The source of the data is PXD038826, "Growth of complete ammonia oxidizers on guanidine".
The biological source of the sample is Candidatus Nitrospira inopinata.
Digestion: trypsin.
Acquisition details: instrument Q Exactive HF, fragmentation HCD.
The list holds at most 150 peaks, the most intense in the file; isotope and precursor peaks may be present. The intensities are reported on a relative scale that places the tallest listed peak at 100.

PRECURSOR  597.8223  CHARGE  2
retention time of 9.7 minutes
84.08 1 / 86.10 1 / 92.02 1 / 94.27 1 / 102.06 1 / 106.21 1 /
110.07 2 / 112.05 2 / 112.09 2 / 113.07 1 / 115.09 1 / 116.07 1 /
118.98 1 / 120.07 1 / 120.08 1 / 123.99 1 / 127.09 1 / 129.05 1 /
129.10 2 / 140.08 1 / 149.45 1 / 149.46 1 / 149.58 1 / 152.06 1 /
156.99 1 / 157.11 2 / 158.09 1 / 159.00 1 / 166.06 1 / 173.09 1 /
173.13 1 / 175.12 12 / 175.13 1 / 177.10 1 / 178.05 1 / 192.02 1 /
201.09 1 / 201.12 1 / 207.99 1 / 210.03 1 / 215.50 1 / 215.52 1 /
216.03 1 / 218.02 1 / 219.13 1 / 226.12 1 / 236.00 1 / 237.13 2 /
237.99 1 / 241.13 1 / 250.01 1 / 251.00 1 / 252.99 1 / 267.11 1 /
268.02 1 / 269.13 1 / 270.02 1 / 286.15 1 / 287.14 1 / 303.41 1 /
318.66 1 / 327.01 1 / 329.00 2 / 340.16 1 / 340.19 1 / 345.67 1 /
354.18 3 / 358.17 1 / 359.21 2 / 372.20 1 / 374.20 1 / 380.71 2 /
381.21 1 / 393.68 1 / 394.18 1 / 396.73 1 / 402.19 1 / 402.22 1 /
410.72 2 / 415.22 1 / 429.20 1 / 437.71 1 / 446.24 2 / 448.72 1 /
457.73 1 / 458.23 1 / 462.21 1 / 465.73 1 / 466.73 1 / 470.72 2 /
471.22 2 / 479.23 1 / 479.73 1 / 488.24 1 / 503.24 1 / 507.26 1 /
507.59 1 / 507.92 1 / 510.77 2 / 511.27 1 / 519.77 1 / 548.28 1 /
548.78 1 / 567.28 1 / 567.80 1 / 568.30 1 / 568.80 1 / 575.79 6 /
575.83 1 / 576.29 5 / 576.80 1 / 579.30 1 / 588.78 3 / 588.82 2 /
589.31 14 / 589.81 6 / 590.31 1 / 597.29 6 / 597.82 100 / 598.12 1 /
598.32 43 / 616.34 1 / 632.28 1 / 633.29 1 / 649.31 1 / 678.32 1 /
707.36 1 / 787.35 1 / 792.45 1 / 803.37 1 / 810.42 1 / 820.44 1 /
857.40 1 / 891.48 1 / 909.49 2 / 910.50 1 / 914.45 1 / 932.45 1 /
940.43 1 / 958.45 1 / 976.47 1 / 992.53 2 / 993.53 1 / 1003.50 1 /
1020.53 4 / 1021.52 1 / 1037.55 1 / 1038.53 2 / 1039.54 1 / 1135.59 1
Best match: REVGHGALAER
Certainty: 0.99
Modifications: none; Molecular formula: C49H83N19O16; Calculated monoisotopic mass: 1193.6265 Da; Error: +3.0 ppm; Share of listed intensity explained: 68%; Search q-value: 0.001; Organism: Candidatus Nitrospira; Neutral mass: 1193.630 Da; Order not fixed by the main ion series: G4-H5
Identified fragments:
| m/z | ion |
|---|---|
| 86.10 | imm L/I |
| 102.06 | imm E |
| 110.07 | imm H |
| 112.09 | imm R-NH3 |
| 157.11 | y1-H2O |
| 158.09 | y1-NH3 |
| 173.09 | internal AE-CO |
| 175.12 | y1 |
| 201.09 | internal AE |
| 269.13 | b2-NH3 |
| 286.15 | b2 |
| 287.14 | y2-NH3 |
| 318.66 | b6²⁺ |
| 345.67 | b7-NH3²⁺ |
| 354.18 | b7²⁺ |
| 358.17 | y3-NH3 |
| 402.22 | b8-NH3²⁺ |
| 410.72 | b8²⁺ |
| 446.24 | b9²⁺ |
| 510.77 | b10²⁺ |
| 511.27 | b10²⁺ 13C |
| 519.77 | y10²⁺ |
| 579.30 | b5 |
| 588.82 | precursor-H2O²⁺ |
| 589.31 | precursor-NH3²⁺ |
| 589.81 | precursor-NH3²⁺ 13C |
| 590.31 | precursor-NH3²⁺ 13C2 |
| 597.82 | precursor²⁺ |
| 598.32 | precursor²⁺ 13C |
| 616.34 | y6 |
| 707.36 | b7 |
| 792.45 | a8 |
| 810.42 | y8 |
| 820.44 | b8 |
| 891.48 | b9 |
| 909.49 | y9 |
| 910.50 | y9 13C |
| 992.53 | a10 |
| 993.53 | a10 13C |
| 1003.50 | b10-NH3 |
| 1020.53 | b10 |
| 1021.52 | b10 13C |
| 1038.53 | y10 |
| 1039.54 | y10 13C |